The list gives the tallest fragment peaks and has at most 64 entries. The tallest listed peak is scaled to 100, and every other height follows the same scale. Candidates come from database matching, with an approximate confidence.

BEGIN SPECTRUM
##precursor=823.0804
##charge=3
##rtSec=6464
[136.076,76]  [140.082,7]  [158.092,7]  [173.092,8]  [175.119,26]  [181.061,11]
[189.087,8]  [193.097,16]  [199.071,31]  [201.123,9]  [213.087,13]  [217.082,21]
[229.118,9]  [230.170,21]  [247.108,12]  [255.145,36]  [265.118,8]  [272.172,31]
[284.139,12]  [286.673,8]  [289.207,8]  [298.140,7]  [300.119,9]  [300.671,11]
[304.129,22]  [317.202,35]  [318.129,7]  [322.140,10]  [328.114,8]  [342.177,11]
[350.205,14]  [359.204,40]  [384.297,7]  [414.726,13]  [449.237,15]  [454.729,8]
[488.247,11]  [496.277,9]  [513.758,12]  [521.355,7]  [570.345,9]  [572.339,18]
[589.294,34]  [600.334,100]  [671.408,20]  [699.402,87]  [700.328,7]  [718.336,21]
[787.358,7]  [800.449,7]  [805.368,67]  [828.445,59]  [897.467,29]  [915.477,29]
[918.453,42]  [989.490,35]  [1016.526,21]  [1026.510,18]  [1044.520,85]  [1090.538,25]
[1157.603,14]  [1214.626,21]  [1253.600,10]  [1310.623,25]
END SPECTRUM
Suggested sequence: [TMT6plex]-SPWVESEIGYTALSETESPR
Assignment confidence: firm, 99%
Mods: a TMT 6/10/11-plex tag on the N-terminus; Elemental formula: C106[13C]4H168N25[15N]O38; Precursor error: +3.1 ppm; Bond coverage: 18 of 19; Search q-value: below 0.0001; From protein: Sulfotransferase 2A1 (SULT2A1, Q06520); Species: Homo sapiens; Residues the ladder does not order: P2-W3
Marked peaks: 175.119 -> y1, 272.172 -> y2, 359.204 -> y3, 488.247 -> y4, 589.294 -> y5, 718.336 -> y6, 805.368 -> y7, 918.453 -> y8, 989.490 -> y9, 1090.538 -> y10, 1253.600 -> y11, 1310.623 -> y12, 317.202 -> b1, 600.334 -> b3, 699.402 -> b4, 828.445 -> b5, 915.477 -> b6, 1044.520 -> b7, 1157.603 -> b8, 1214.626 -> b9, 158.092 -> y1-NH3, 255.145 -> y2-NH3, 342.177 -> y3-NH3, 700.328 -> y6-H2O, 787.358 -> y7-H2O, 897.467 -> b6-H2O, 1026.510 -> b7-H2O, 289.207 -> a1, 572.339 -> a3, 671.408 -> a4, 800.449 -> a5, 1016.526 -> a7, 173.092 -> internal-TA, 189.087 -> internal-ES-CO, 199.071 -> internal-ES-H2O, 201.123 -> internal-LS, 217.082 -> internal-ES, 229.118 -> internal-VE, 247.108 -> internal-YT-H2O, 265.118 -> internal-YT, 284.139 -> internal-PW, 300.119 -> internal-SET-H2O, 304.129 -> internal-GYT-H2O, 318.129 -> internal-SET, 322.140 -> internal-GYT, 449.237 -> internal-YTAL, 136.076 -> imm. Y, 230.170 -> whole tag

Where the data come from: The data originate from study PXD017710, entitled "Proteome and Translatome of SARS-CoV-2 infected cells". Sampled organism(s): Homo sapiens. Methanol/chloroform precipitation, urea lysis, LysC/trypsin digestion, C18 SepPak desalting, TMT labelling, pooling, high-pH reversed-phase fractionation (8 fractions); Q Exactive HF. Experimental condition: run type: fraction series; material: cells; fraction: 3. Cleavage enzyme: trypsin. Peptides were fragmented with HCD and the spectra were recorded on Q Exactive HF.